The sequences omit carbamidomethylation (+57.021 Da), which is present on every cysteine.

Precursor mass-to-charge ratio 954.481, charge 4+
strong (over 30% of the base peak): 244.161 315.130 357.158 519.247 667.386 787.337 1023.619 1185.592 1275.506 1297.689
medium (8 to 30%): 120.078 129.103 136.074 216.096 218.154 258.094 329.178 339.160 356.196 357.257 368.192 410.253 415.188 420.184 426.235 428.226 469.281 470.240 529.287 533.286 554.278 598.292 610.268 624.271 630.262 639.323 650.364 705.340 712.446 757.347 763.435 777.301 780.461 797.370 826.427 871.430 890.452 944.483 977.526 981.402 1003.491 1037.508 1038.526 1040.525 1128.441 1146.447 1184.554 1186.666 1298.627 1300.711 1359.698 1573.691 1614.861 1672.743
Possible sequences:
  AGADIDSM(ox)GFM(ox)FLNAVQSTVLTNVNYPTINQLIPK 0.90
Modifications: oxidation on M8 and oxidation on M11; Elemental formula: C169H268N42O54S2; Calculated mass: 3813.8957 Da; Matched intensity: 38%; Backbone bonds with an ion: 15 of 34; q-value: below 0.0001; Order not shown by the fragments: A1-D4, I5-S7, G9-F10, L13-A15, Q17-L21, T22-V24, P27-I29, N30-L32, P34-K35
Peak assignments: 120.078 (immonium F), 129.103 (y1-H2O), 136.074 (immonium Y), 244.161 (y2), 315.130 (b4), 356.196 (int INQ), 357.257 (y3), 426.235 (int PTIN), 469.281 (int INQL), 630.262 (b7), 712.446 (y6), 777.301 (b8), 981.402 (b10), 1023.619 (y9), 1128.441 (b11), 1186.666 (y10), 1275.506 (b12), 1300.711 (y11), 1573.691 (b15), 1614.861 (y14), 1672.743 (b16)

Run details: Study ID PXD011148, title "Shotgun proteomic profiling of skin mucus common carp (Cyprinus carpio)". The sample was prepared from Cyprinus carpio. Conditions of this sample: material: skin mucus; treatment: non-exposed control; group: non-exposed control. The protease used was trypsin. The spectra were recorded on TripleTOF 5600.